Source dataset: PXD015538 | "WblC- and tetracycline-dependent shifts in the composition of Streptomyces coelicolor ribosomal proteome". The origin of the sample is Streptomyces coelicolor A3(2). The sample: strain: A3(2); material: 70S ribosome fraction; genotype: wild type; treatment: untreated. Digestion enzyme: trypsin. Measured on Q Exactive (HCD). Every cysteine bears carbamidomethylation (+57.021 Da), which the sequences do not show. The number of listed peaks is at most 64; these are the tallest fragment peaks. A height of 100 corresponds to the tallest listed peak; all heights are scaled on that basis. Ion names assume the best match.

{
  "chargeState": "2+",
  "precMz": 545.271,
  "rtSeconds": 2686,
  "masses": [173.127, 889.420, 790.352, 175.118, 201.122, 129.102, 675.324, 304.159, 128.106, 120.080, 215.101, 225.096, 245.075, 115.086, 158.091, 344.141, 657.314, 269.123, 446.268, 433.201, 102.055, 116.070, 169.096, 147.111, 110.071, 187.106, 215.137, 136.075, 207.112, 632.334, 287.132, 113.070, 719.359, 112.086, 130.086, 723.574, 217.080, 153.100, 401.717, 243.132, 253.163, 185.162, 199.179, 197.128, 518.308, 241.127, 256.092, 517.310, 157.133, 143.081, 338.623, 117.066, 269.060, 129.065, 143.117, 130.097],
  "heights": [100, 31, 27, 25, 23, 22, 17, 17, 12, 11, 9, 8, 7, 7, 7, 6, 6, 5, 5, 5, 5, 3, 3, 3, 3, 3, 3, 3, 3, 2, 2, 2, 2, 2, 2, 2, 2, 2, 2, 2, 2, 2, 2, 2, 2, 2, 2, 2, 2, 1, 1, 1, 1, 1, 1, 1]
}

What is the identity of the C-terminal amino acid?
R, arginine.

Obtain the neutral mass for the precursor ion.
1088.527 Da, from (m/z − 1.00728) × 2.

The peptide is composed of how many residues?
9 residues in total.

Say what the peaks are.
175.118	y1+ +R
304.159	y2+ +E
433.201	y3+ +E
675.324	y5+ +EI
790.352	y6+ +D
889.420	y7+ +V
201.122	b2+ +SI
158.091	y1-NH3+
287.132	y2-NH3+
657.314	y5-H2O+
173.127	a2+
187.106	VD-CO internal
215.101	VD internal
215.137	EI-CO internal
217.080	DE-CO internal
243.132	EI internal
245.075	DE internal
344.141	VDE internal
102.055	imm E
112.086	imm R-NH3

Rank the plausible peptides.
SIVDEIEER [high]

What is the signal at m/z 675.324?
The peak at m/z 675.324 belongs to y5+, i.e. the last 5 residues (EIEER), charge 1+.